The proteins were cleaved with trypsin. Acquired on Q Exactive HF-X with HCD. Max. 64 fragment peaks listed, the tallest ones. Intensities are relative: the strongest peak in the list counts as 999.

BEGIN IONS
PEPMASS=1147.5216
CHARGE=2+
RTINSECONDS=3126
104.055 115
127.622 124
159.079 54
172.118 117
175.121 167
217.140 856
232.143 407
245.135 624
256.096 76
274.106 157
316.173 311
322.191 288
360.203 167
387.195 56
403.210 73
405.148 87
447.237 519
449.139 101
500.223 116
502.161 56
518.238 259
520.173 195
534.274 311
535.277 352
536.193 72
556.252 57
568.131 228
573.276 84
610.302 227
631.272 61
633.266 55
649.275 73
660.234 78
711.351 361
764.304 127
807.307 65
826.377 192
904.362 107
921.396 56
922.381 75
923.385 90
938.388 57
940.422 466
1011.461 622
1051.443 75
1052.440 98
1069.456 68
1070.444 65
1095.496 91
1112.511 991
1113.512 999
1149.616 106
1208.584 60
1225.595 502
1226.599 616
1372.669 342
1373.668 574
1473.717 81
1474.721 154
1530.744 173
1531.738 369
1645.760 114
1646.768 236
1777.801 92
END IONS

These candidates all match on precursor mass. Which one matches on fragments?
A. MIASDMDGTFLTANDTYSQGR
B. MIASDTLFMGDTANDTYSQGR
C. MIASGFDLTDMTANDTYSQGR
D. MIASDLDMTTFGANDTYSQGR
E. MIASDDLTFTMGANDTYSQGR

Answer: A (MIASDMDGTFLTANDTYSQGR).

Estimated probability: 99%
Labelled peaks: 104.055: Imm-M, 159.079: AS internal, 175.121: y1, 217.140: a2, 232.143: y2, 245.135: b2, 256.096: ASD-H2O internal, 274.106: ASD internal, 316.173: b3, 360.203: y3, 387.195: IASD internal, 403.210: b4, 405.148: ASDM internal, 447.237: y4, 449.139: SDMD internal, 500.223: b5-H2O, 518.238: b5, 610.302: y5, 631.272: b6-H2O, 649.275: b6, 711.351: y6, 764.304: b7, 826.377: y7, 904.362: b9-H2O, 922.381: b9, 940.422: y8, 1011.461: y9, 1051.443: b10-H2O, 1052.440: b10-H2O 13C, 1069.456: b10, 1112.511: y10, 1113.512: y10 13C, 1225.595: y11, 1226.599: y11 13C, 1372.669: y12, 1473.717: y13, 1530.744: y14, 1645.760: y15